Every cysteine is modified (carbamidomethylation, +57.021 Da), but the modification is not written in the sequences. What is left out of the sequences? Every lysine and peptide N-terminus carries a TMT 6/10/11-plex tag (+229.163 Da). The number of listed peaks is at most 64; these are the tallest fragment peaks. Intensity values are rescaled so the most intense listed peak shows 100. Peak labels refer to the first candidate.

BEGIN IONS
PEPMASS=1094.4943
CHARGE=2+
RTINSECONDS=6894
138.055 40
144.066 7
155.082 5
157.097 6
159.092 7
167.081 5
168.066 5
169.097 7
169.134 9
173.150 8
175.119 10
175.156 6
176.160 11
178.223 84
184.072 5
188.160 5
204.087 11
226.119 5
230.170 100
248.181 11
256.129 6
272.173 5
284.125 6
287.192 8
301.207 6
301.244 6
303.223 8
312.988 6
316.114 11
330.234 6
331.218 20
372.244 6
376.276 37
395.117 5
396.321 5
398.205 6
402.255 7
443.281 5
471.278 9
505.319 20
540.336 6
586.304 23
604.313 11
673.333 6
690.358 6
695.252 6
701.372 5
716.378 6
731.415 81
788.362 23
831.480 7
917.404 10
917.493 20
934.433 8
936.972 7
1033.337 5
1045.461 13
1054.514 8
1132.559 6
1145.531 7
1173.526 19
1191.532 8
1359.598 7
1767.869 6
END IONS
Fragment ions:
159.092 immonium W
230.170 cleaved tag
303.223 a1
331.218 b1
376.276 y1
402.255 b2
471.278 b3-18
505.319 y2
586.304 b4-18
604.313 b4
673.333 b5-98
731.415 y4
788.362 b6-98
917.404 b7-98
917.493 y5
1045.461 b8-98
1173.526 b9-98
1359.598 b10-98
Proposed peptide: TASDS[Phospho]DEQQWPEEK
Est. probability: 0.80
Other contenders: TAS[Phospho]DSDEQQWPEEK - 0.15
From protein: Sister chromatid cohesion protein PDS5 homolog B (Pds5b, Q4VA53) | Organism: Mus musculus | Observed mass: 2186.974 Da

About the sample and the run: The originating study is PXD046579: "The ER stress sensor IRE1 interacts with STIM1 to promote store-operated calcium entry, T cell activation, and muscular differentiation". The sample derives from Mus musculus. The digest was prepared with trypsin. Mass spectrometer Orbitrap Fusion Lumos, fragmentation HCD.